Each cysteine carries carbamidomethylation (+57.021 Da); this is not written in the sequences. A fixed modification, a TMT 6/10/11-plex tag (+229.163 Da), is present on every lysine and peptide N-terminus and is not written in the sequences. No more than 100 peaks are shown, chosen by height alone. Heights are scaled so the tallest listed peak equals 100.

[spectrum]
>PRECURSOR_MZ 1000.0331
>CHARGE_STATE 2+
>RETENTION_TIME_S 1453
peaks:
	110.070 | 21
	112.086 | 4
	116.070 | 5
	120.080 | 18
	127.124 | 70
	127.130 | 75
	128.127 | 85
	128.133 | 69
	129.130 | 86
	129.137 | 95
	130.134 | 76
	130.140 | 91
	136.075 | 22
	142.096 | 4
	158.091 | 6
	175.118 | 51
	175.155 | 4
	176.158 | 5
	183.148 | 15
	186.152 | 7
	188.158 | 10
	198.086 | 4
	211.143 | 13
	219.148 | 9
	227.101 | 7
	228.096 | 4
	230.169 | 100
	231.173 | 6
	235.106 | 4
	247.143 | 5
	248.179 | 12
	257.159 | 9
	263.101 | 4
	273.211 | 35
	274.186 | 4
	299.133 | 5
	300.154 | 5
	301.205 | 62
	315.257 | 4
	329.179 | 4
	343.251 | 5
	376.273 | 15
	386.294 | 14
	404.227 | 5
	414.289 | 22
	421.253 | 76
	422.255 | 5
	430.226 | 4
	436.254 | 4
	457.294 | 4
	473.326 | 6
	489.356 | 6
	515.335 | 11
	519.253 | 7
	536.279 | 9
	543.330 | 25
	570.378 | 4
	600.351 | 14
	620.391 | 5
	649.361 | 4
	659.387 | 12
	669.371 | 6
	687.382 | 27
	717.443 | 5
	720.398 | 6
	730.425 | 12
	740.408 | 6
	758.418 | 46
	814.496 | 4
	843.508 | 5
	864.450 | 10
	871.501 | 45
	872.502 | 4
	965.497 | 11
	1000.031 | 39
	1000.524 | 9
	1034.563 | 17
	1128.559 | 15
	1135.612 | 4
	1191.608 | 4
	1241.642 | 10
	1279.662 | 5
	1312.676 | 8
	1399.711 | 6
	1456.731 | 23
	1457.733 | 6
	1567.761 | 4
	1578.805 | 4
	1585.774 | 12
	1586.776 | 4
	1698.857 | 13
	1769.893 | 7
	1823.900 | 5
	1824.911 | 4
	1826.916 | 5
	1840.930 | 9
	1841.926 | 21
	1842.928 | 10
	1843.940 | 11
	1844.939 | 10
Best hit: ALEGSALYTGSALDFVR
Certainty: secure
Elemental formula: C87[13C]4H144N21[15N]O28 | Precursor error: -5.4 ppm | Bonds covered: 15 of 16 | Precursor neutral mass: 1998.052 Da
What each peak is: 112.086: Imm-R-NH3, 120.080: Imm-F, 127.124: tag reporter, 127.130: tag reporter, 128.127: tag reporter, 128.133: tag reporter, 129.130: tag reporter, 129.137: tag reporter, 130.134: tag reporter, 130.140: tag reporter, 136.075: Imm-Y, 158.091: y1-NH3, 175.118: y1, 219.148: int. FV-CO, 230.169: cleaved tag, 231.173: cleaved tag iso1, 235.106: int. DF-CO, 247.143: int. FV, 257.159: y2-NH3, 263.101: int. DF, 273.211: a1, 274.186: y2, 300.154: int. LEG, 301.205: b1, 329.179: int. GSAL, 386.294: a2, 404.227: y3-NH3, 414.289: b2, 421.253: y3, 422.255: y3 iso1, 515.335: a3, 519.253: y4-NH3, 536.279: y4, 543.330: b3, 600.351: b4, 649.361: y5, 659.387: a5, 669.371: b5-H2O, 687.382: b5, 720.398: y6, 730.425: a6, 740.408: b6-H2O, 758.418: b6, 843.508: a7, 864.450: y8, 871.501: b7, 872.502: b7 iso1, 965.497: y9, 1000.031: precursor²⁺, 1000.524: precursor²⁺ iso1, 1034.563: b8, 1128.559: y10, 1135.612: b9, 1241.642: y11, 1279.662: b11, 1312.676: y12, 1399.711: y13, 1456.731: y14, 1457.733: y14 iso1, 1567.761: y15-H2O, 1578.805: b14, 1585.774: y15, 1586.776: y15 iso1, 1698.857: y16

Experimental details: The protease here was trypsin. Peptides were fragmented with HCD.